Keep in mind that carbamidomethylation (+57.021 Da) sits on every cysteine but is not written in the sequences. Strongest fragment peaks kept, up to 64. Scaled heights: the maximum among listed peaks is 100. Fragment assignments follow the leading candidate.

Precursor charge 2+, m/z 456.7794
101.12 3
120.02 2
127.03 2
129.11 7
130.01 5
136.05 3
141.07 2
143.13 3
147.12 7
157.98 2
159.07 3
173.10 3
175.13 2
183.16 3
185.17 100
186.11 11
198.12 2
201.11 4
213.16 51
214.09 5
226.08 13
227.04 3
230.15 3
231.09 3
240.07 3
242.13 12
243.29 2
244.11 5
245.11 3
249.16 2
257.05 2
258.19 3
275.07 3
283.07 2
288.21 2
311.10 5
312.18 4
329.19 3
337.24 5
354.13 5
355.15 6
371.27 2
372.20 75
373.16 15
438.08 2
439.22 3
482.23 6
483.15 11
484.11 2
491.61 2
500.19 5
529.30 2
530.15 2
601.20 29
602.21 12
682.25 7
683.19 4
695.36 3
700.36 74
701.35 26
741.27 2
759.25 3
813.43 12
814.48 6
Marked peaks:
147.12  y1 +K
275.07  y2 +Q
372.20  y3 +P
500.19  y4 +Q
601.20  y5 +T
700.36  y6 +V
813.43  y7 +L
213.16  b2 +VL
129.11  y1-H2O
258.19  y2-NH3
354.13  y3-H2O
355.15  y3-NH3
482.23  y4-H2O
483.15  y4-NH3
185.17  a2
373.16  y3 isotope
484.11  y4-NH3 isotope
602.21  y5 isotope
701.35  y6 isotope
814.48  y7 isotope
Likeliest peptide: VLVTQPQK
Confidence: confident, 99%
Modifications: none; Elemental formula: C41H73N11O12; Theoretical neutral mass: 911.5440 Da; Cleavages seen: 7 of 7; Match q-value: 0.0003; Protein: Isoform 12 of Titin (TTN, Q8WZ42-12); Order taken from the database: none

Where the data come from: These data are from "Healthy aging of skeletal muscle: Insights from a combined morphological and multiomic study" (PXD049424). The sample under study is from Homo sapiens. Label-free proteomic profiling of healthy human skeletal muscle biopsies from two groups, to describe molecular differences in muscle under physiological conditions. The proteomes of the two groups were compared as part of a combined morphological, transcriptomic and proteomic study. Sample details: material: skeletal muscle biopsy; clinical group: healthy (no neuromuscular disorder); extract: whole tissue protein lysate, tryptic digest. Proteins were proteolysed with trypsin. MS2 spectra: HCD, acquired on Orbitrap Fusion Lumos. Expect fragment mass errors of up to 0.5 m/z.